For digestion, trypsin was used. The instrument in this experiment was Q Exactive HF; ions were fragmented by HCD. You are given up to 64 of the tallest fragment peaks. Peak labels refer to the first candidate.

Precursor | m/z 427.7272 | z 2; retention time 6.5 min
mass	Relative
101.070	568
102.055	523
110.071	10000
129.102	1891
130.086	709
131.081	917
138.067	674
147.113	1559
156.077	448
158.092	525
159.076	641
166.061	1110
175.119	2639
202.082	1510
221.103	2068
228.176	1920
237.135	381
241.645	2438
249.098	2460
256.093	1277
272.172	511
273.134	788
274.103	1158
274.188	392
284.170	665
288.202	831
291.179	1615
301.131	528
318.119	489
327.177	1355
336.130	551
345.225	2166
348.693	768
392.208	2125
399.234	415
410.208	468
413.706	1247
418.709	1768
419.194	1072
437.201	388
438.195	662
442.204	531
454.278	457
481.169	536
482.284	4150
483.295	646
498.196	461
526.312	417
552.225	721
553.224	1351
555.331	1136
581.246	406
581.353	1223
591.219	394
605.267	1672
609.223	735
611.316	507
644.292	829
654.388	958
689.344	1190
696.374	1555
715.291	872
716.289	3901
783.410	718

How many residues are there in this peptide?
It contains 8 residues.

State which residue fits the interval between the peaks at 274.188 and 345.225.
Delta = 71.037; match: alanine (A) (residue mass 71.037).

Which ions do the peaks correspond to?
imm(H) at 110.071 | y4 at 482.284 | y1 at 175.119 | y4^2+ at 241.645 | y3 at 345.225 | y7^2+ at 392.208 | y5^2+ at 291.179 | y6 at 696.374 | b3-18 at 256.093 | y5 at 581.353 | b3 at 274.103 | a2 at 131.081 | y6^2+ at 348.693 | y7 at 783.410 | b2 at 159.076 | y1-17 at 158.092 | y2 at 274.188 | int. VH at 237.135

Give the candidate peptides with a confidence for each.
  ASDVHAVR 99%

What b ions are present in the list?
b2 and b3.

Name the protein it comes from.
Pyruvate kinase (PKM, A0A3Q2I196), residues 314 to 321.

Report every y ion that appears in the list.
y1, y2, y3, y4, y5, y6 and y7.

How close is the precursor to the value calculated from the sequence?
Calculated m/z: 427.7276; error: -0.9 ppm.